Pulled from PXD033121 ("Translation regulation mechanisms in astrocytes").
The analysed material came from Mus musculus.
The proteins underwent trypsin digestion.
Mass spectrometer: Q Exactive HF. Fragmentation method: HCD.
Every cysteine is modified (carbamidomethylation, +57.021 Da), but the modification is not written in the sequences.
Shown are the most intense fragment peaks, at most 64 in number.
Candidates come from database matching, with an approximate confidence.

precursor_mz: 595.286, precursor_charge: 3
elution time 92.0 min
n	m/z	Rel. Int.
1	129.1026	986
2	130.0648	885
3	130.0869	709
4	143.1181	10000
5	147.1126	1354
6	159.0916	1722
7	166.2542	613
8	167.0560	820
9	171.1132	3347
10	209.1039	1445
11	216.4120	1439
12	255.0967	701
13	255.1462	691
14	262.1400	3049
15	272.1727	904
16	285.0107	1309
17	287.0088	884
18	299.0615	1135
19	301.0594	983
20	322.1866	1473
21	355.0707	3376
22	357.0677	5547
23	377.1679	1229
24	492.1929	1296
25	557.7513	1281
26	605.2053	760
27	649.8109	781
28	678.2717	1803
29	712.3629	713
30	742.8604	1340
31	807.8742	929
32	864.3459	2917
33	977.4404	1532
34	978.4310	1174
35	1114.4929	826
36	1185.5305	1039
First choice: GLEWLAHIWWDDDK (99%)
PTMs: none; Elemental formula: C85H114N20O23; Calculated mass: 1782.8366 Da; Share of listed intensity explained: 60%; Bond coverage: 11 of 13; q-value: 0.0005
Interpreted peaks: {"129.1026": "y1-H2O", "130.0869": "y1-NH3", "143.1181": "a2", "147.1126": "y1", "159.0916": "immonium W", "171.1132": "b2", "209.1039": "internal AH", "262.1400": "y2", "322.1866": "internal LAH", "377.1679": "y3", "492.1929": "y4", "557.7513": "y8²⁺", "649.8109": "y10²⁺", "678.2717": "y5", "864.3459": "y6", "977.4404": "y7", "1114.4929": "y8", "1185.5305": "y9"}